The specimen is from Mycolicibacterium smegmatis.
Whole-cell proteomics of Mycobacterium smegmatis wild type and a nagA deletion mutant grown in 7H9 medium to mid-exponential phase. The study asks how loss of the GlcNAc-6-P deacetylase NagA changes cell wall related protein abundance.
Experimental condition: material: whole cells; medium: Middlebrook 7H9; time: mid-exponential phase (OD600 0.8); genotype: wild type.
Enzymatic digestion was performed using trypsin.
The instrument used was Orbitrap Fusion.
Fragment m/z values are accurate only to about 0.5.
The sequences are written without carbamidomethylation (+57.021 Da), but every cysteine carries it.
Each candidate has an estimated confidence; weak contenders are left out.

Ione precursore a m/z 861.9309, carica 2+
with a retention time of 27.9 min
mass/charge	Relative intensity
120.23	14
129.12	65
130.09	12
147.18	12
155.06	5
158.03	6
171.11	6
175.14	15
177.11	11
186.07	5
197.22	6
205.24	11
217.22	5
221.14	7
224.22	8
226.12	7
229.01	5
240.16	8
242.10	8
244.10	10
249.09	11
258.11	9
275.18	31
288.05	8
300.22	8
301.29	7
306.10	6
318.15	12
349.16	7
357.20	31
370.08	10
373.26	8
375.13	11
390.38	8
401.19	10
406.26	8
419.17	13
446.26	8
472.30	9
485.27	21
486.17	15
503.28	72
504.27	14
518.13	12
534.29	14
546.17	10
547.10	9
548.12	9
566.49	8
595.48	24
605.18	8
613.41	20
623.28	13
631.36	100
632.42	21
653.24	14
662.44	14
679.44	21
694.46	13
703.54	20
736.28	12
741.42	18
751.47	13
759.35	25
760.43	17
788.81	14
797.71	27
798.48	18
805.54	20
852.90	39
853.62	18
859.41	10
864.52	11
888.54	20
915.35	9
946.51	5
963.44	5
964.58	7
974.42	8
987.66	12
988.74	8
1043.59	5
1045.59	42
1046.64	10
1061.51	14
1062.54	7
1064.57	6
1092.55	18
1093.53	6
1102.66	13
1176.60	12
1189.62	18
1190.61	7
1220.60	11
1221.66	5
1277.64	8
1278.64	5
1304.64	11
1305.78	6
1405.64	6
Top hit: KLGFTDSDVEKPGSDK
Certainty: very strong
Mods: none; Chemical formula: C74H119N19O28; Mass error: +0.0 ppm; Bonds covered: 12 of 15; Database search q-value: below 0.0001; Species: Mycolicibacterium smegmatis
Annotated peaks: 120.23 (Imm-F) | 129.12 (y1-H2O) | 147.18 (y1) | 224.22 (b2-H2O) | 242.10 (b2) | 244.10 (y2-H2O) | 349.16 (y3) | 406.26 (y4) | 446.26 (b4) | 485.27 (y5-H2O) | 503.28 (y5) | 504.27 (y5 isotope) | 613.41 (y6-H2O) | 631.36 (y6) | 632.42 (y6 isotope) | 662.44 (b6) | 741.42 (y14²⁺) | 852.90 (precursor-H2O²⁺) | 859.41 (y8) | 864.52 (b8) | 946.51 (b9-NH3) | 963.44 (b9) | 974.42 (y9) | 1043.59 (y10-H2O) | 1061.51 (y10) | 1062.54 (y10 isotope) | 1064.57 (a10) | 1092.55 (b10) | 1093.53 (b10 isotope) | 1176.60 (y11) | 1220.60 (b11) | 1221.66 (b11 isotope) | 1277.64 (y12) | 1278.64 (y12 isotope)